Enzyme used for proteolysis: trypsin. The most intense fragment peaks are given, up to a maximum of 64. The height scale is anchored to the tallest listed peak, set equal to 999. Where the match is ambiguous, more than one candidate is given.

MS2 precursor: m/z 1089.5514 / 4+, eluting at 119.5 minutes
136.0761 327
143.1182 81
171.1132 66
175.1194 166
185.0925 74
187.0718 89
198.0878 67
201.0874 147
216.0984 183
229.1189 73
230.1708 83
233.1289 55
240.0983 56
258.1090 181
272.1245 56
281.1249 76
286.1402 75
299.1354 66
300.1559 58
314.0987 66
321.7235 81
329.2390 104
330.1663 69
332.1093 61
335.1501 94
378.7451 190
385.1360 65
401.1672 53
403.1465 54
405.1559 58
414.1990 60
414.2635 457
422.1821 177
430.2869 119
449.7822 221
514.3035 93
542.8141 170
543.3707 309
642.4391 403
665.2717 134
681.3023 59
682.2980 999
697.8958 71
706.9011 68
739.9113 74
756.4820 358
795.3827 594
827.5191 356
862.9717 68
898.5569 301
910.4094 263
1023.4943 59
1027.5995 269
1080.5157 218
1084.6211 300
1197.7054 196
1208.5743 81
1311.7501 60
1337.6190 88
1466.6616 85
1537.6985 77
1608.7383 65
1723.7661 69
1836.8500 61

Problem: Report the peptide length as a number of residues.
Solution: The peptide is 38 residues long.

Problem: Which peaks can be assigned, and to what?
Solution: [(175.1194, "y(1) +R"), (335.1501, "y(2) +C[+57.0215]"), (422.1821, "y(3) +S"), (682.2980, "y(5) +PY"), (795.3827, "y(6) +L"), (910.4094, "y(7) +D"), (1023.4943, "y(8) +I"), (1080.5157, "y(9) +G"), (1208.5743, "y(10) +Q"), (1337.6190, "y(11) +E"), (1466.6616, "y(12) +E"), (1537.6985, "y(13) +A"), (1608.7383, "y(14) +A"), (1723.7661, "y(15) +D"), (1836.8500, "y(16) +L"), (329.2390, "b(1) +[+229.1629]-V"), (430.2869, "b(2) +T"), (543.3707, "b(3) +L"), (642.4391, "b(4) +V"), (756.4820, "b(5) +N"), (827.5191, "b(6) +A"), (898.5569, "b(7) +A"), (1027.5995, "b(8) +E"), (1084.6211, "b(9) +G"), (1197.7054, "b(10) +L"), (1311.7501, "b(11) +N"), (405.1559, "y(3)-NH3"), (665.2717, "y(5)-NH3"), (143.1182, "internal GL-CO"), (171.1132, "internal GL"), (187.0718, "internal EG"), (198.0878, "internal NT-H2O"), (201.0874, "internal AE"), (216.0984, "internal NT"), (229.1189, "internal ID"), (240.0983, "internal EQ-H2O"), (258.1090, "internal EQ"), (272.1245, "internal AAE"), (286.1402, "internal DVA"), (300.1559, "internal EGL"), (314.0987, "internal DDT-H2O"), (330.1663, "internal TID"), (332.1093, "internal DDT"), (401.1672, "internal DVAD"), (403.1465, "internal ADDT"), (414.1990, "internal EGLN"), (136.0761, "imm Y"), (230.1708, "tag ion")]

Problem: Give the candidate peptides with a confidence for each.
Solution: [+229.1629]-VTLVNAAEGLNTTIDVADDTYILDAAEEQGIDLPYSC[+57.0215]R [high]

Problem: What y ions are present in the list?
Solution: y1, y2, y3, y5, y6, y7, y8, y9, y10, y11, y12, y13, y14, y15 and y16.

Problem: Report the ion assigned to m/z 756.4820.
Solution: Peak m/z 756.4820 -> b(5): the first 5 residues (VTLVN), charge 1+.